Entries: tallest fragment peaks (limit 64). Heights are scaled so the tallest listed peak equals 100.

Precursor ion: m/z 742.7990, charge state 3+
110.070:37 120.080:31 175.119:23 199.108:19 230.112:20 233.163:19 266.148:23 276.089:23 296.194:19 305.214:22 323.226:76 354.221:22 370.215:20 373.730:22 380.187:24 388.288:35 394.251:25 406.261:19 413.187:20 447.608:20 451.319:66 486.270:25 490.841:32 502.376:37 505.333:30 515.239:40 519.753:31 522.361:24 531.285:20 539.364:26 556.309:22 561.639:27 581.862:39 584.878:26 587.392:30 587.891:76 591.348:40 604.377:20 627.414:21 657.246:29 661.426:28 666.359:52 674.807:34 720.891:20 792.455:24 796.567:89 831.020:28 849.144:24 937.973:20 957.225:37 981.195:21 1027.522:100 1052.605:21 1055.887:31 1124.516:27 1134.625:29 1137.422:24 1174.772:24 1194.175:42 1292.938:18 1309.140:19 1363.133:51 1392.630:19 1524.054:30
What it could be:
1. [TMTpro]-GPSVFLFPPK[TMTpro]PK[TMTpro] | 0.80
2. [TMTpro]-GPSVFIFPPK[TMTpro]PK[TMTpro] | 0.15
Mass alone cannot separate the I and L versions.
Neutral mass: 2225.375 Da
Fragment annotation (first sequence):
110.070 37 unassigned
120.080 31 imm F
175.119 23 unassigned
199.108 19 unassigned
230.112 20 unassigned
233.163 19 unassigned
266.148 23 unassigned
276.089 23 unassigned
296.194 19 unassigned
305.214 22 tag ion
323.226 76 unassigned
354.221 22 unassigned
370.215 20 unassigned
373.730 22 unassigned
380.187 24 unassigned
388.288 35 unassigned
394.251 25 unassigned
406.261 19 unassigned
413.187 20 unassigned
447.608 20 unassigned
451.319 66 y1
486.270 25 unassigned
490.841 32 y3++
502.376 37 unassigned
505.333 30 unassigned
515.239 40 unassigned
519.753 31 unassigned
522.361 24 unassigned
531.285 20 unassigned
539.364 26 y4++
556.309 22 unassigned
561.639 27 unassigned
581.862 39 unassigned
584.878 26 unassigned
587.392 30 unassigned
587.891 76 y5++
591.348 40 unassigned
604.377 20 unassigned
627.414 21 unassigned
657.246 29 unassigned
661.426 28 y6++
666.359 52 unassigned
674.807 34 unassigned
720.891 20 unassigned
792.455 24 b5
796.567 89 unassigned
831.020 28 unassigned
849.144 24 unassigned
937.973 20 unassigned
957.225 37 unassigned
981.195 21 unassigned
1027.522 100 unassigned
1052.605 21 b7
1055.887 31 unassigned
1124.516 27 unassigned
1134.625 29 unassigned
1137.422 24 unassigned
1174.772 24 y5
1194.175 42 unassigned
1292.938 18 unassigned
1309.140 19 unassigned
1363.133 51 unassigned
1392.630 19 unassigned
1524.054 30 unassigned

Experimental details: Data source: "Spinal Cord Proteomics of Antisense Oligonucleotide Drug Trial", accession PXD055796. Species sampled: Homo sapiens. Sample conditions: run type: fraction series; material: spinal cord tissue; extract: high-pH reversed-phase peptide fraction; fraction: 62. The digest was prepared with trypsin. Fragment spectra were generated by HCD and measured on Orbitrap Astral.